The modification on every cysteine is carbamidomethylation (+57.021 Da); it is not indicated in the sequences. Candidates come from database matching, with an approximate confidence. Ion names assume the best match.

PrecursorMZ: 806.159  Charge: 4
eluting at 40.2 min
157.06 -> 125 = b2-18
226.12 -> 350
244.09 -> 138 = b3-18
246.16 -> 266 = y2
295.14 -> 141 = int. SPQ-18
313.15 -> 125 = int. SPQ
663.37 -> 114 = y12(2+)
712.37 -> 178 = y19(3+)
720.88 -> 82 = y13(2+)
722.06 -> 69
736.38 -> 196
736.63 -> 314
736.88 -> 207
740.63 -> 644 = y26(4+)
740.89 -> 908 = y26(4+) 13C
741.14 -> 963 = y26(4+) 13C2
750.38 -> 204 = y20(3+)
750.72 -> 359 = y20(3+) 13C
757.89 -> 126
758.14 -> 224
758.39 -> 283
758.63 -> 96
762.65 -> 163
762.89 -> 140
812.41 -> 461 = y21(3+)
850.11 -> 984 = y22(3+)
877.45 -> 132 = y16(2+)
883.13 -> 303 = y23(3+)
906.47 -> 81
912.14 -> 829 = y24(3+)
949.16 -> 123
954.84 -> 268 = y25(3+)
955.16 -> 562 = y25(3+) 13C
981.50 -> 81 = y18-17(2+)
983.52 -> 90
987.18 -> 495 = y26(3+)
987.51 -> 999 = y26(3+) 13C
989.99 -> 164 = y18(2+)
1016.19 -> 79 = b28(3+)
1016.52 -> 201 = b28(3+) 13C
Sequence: SSSPQSVLWNRPQPSEDRLPSQQGLAEAR as its M+1 isotope
Estimated confidence: good, 90%
Modified residues: none
Monoisotopic mass: 3219.6021 Da
Taxon: Homo sapiens
Neutral mass: 3220.607 Da (M+1 peak)
Stretches of unproven order: P12-Q13, P14-E16, R18-E27

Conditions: Derived from Homo sapiens. Method used for fragmentation: HCD.